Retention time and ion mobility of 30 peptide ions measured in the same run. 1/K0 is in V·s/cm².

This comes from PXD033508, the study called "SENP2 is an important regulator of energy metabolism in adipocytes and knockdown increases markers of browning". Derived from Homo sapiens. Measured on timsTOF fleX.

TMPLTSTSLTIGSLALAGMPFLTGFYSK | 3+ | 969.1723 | 80.8 min | 1.029
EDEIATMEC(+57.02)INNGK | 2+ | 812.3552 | 26.3 min | 1.023
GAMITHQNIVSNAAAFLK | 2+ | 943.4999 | 48.4 min | 1.163
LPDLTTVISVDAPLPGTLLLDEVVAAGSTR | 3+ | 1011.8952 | 80.8 min | 1.103
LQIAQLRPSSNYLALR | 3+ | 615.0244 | 44.3 min | 0.825
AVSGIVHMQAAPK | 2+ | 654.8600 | 11.4 min | 0.939
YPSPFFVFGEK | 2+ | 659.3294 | 63.5 min | 0.897
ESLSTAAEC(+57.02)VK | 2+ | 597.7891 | 11.4 min | 0.882
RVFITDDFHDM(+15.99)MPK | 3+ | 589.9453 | 31.4 min | 0.865
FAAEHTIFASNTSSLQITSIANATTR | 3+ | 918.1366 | 50.4 min | 0.989
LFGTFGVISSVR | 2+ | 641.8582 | 54.5 min | 0.937
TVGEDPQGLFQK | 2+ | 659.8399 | 27.6 min | 0.924
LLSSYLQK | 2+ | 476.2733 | 24.3 min | 0.808
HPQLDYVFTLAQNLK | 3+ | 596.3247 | 62.0 min | 0.860
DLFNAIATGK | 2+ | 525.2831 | 44.2 min | 0.839
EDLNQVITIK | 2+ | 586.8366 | 34.3 min | 0.893
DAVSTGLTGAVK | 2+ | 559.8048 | 17.0 min | 0.860
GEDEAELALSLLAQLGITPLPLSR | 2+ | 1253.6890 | 81.1 min | 1.312
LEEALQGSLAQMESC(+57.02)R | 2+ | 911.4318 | 40.3 min | 1.079
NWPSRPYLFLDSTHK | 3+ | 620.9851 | 41.1 min | 0.856
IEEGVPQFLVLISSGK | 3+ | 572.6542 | 79.1 min | 0.851
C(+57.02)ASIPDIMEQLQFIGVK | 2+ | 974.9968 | 79.4 min | 1.149
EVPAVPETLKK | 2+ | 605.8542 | 12.3 min | 0.909
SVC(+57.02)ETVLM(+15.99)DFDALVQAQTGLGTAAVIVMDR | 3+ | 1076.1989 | 81.0 min | 1.095
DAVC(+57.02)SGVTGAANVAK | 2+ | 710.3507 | 11.5 min | 0.944
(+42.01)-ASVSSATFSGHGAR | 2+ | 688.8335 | 14.6 min | 1.000
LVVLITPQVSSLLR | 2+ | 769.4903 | 69.5 min | 1.004
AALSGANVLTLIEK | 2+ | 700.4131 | 59.6 min | 0.971
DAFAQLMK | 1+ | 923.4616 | 47.8 min | 0.989
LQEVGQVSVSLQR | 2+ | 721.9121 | 27.4 min | 0.981